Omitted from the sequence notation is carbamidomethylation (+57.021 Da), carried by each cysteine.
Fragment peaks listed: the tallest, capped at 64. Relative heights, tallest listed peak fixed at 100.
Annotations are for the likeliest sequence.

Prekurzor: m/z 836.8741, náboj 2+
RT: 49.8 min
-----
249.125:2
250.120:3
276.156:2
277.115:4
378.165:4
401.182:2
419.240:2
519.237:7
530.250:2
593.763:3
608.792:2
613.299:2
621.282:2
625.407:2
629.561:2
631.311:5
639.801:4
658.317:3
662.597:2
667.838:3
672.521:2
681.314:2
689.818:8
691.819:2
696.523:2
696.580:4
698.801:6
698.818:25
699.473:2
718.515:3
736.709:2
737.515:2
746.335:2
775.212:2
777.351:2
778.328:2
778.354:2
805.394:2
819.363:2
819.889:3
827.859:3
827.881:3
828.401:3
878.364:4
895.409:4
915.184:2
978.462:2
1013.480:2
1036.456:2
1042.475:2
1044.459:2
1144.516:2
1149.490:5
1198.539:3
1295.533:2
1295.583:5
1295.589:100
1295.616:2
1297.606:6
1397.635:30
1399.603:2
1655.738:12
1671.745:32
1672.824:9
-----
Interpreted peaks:
276.156: y2 +EK
519.237: y4 +NE
895.409: y7 +QFT
1198.539: y10 +GVM[Oxidation]
1295.589: y11 +P
698.818: y12²⁺ +T
277.115: b2 +FE
378.165: b3 +T
631.311: b6 +PGV
778.354: b7 +M[Oxidation]
689.818: y12-H2O²⁺
613.299: b6-H2O
1036.456: b9-NH3
249.125: a2
827.881: precursor-H2O²⁺
401.182: int(PGVM[Oxidation])
Possible sequences: {"FETPGVM[Oxidation]QFTNEEK": "99%"}
Modifications: oxidation on M7; Elemental formula: C73H109N17O26S; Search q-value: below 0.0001; Observed mass: 1671.734 Da; Residues the ladder does not order: F1-E2, G5-V6, Q8-T10, N11-E12, E13-K14

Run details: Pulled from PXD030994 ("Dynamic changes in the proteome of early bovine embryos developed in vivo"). The sample was taken from Bos taurus. For digestion, trypsin was used. The mass spectrometer was timsTOF Pro.